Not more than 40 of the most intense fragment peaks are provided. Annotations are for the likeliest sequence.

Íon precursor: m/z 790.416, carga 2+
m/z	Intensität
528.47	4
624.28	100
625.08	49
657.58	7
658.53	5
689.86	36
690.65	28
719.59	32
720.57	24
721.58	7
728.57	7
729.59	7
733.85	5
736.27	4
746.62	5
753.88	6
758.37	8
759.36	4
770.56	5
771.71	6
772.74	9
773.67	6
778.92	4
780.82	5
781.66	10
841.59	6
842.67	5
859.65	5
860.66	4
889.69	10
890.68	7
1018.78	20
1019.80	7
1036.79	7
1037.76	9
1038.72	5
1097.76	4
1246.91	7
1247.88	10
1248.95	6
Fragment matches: y10 at 1018.78 | y14^2 at 733.85 | p-H2O^2 at 781.66 | y10 iso1 at 1019.80
Leading candidate: ISM(ox)TISESAVDLLGK (0.60)

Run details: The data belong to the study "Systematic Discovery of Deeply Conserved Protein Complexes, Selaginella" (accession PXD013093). Taxon: Selaginella moellendorffii. Sample details: run type: fraction series; material: green tissue; extract: native protein extract, size exclusion chromatography; fraction: SEC fraction 23. The digest was prepared with trypsin. The mass spectrometer was Orbitrap Fusion Lumos. Fragment m/z values are accurate only to about 0.5.